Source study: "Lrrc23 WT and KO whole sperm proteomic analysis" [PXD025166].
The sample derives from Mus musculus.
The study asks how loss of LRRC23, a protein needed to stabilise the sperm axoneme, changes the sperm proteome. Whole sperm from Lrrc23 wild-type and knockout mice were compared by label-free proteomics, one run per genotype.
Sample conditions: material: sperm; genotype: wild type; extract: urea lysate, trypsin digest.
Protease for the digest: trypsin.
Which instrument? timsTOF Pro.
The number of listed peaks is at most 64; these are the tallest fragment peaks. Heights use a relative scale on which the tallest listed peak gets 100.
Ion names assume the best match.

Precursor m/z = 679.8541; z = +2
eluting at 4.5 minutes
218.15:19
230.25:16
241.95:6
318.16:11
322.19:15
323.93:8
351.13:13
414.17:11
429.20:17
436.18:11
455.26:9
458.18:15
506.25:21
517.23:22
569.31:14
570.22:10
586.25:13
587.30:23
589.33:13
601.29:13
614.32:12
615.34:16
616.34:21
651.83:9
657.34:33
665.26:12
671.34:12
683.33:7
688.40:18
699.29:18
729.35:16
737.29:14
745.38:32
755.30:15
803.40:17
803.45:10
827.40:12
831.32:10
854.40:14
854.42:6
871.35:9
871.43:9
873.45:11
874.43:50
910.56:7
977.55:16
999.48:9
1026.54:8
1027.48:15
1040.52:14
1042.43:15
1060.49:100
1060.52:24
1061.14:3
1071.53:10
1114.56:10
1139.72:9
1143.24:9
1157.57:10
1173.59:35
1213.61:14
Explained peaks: 218.15 y2 +AK; 616.34 y6; 745.38 y7 +E; 874.43 y8 +E; 1060.49 y9 +W; 1173.59 y10 +L; 587.30 y10²⁺; 614.32 b4; 871.43 b6 +EQ; 999.48 b7 +Q; 429.20 y8-NH3²⁺; 854.40 b6-NH3; 671.34 precursor-NH3²⁺
Candidates:
  [Carbamidomethyl]-KLWEEQQAAAK | medium, 80%
  K[Carbamidomethyl]LWEEQQAAAK | very low, 10%
Species: Mus musculus